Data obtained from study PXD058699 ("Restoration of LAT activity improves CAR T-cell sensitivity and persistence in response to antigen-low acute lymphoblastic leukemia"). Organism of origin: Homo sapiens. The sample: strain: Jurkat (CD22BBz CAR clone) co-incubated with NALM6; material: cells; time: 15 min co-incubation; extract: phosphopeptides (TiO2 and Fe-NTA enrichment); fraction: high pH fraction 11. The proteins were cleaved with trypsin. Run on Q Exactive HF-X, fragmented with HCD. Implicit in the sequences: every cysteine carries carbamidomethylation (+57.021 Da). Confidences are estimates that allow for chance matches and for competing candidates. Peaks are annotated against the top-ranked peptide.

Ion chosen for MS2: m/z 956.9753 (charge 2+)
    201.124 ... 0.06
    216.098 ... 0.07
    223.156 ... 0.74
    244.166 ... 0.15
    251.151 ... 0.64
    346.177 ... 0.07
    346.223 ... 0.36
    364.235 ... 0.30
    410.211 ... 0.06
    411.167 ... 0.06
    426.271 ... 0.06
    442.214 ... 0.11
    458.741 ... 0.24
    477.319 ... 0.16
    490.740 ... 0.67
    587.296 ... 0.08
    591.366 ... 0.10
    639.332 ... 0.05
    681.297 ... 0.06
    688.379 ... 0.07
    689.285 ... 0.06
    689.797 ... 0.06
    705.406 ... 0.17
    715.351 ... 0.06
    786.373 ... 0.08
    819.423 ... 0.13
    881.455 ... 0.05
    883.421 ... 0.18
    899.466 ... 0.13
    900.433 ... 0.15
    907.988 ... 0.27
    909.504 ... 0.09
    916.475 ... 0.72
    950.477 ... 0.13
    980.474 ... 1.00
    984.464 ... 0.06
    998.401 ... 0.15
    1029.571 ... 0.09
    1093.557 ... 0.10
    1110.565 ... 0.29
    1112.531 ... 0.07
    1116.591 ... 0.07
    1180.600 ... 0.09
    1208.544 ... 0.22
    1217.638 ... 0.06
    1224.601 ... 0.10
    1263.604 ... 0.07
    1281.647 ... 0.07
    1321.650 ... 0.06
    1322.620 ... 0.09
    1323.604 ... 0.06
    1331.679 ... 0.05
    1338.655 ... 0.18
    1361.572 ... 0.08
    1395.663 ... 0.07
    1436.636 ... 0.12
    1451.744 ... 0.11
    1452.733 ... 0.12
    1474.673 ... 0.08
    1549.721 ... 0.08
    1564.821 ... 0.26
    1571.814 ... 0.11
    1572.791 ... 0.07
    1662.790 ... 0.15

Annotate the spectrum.
244.166 -> y2 +PK, 411.167 -> y3 +S(+79.97), 998.401 -> y8, 1208.544 -> y10 +PI, 1436.636 -> y12 +NN, 1549.721 -> y13 +I, 1662.790 -> y14 +L, 251.151 -> b2 +HI, 364.235 -> b3 +L, 477.319 -> b4 +I, 591.366 -> b5 +N, 705.406 -> b6 +N, 1029.571 -> b9 +PIN, 426.271 -> y4-H3PO4, 715.351 -> y6-H3PO4, 786.373 -> y7-H3PO4, 900.433 -> y8-H3PO4, 1110.565 -> y10-H3PO4, 1224.601 -> y11-H3PO4, 1338.655 -> y12-H3PO4, 1451.744 -> y13-H3PO4, 1564.821 -> y14-H3PO4, 346.223 -> b3-H2O, 688.379 -> b6-NH3, 1571.814 -> b14-H3PO4, 223.156 -> a2, 907.988 -> precursor-H3PO4 2+

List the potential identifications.
HILINNPINACELS(+79.97)PK
Probability: 0.99